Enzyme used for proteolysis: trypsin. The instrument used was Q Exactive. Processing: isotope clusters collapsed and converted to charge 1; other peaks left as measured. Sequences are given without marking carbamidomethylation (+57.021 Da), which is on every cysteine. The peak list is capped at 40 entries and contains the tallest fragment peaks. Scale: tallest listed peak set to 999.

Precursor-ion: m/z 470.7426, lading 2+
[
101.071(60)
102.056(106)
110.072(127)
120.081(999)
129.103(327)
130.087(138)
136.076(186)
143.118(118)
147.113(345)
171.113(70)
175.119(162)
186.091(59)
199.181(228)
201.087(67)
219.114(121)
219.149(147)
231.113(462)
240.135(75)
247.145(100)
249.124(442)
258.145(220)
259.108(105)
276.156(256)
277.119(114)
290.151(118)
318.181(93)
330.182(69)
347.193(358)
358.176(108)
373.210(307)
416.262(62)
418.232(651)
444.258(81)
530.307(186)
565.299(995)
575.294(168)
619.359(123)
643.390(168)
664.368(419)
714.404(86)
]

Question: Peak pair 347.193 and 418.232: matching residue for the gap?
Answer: Gap: 71.039 | Match: alanine (A) | Residue mass: 71.037

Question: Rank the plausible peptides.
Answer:
1) EFVFAAEK, probability 0.99

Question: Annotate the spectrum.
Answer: 120.08 -> immonium F; 565.30 -> y5; 418.23 -> y4; 249.12 -> a2; 664.37 -> y6; 347.19 -> y3; 147.11 -> y1; 129.10 -> y1-H2O; 276.16 -> y2; 258.15 -> y2-H2O; 219.15 -> internal-FV-CO; 130.09 -> y1-NH3; 219.11 -> internal-FA; 290.15 -> internal-FAA; 277.12 -> b2; 358.18 -> b3-H2O; 102.06 -> a1; 259.11 -> b2-H2O; 247.15 -> internal-FV; 318.18 -> internal-VFA; 201.09 -> internal-AE

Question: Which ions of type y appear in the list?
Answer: y1, y2, y3, y4, y5 and y6.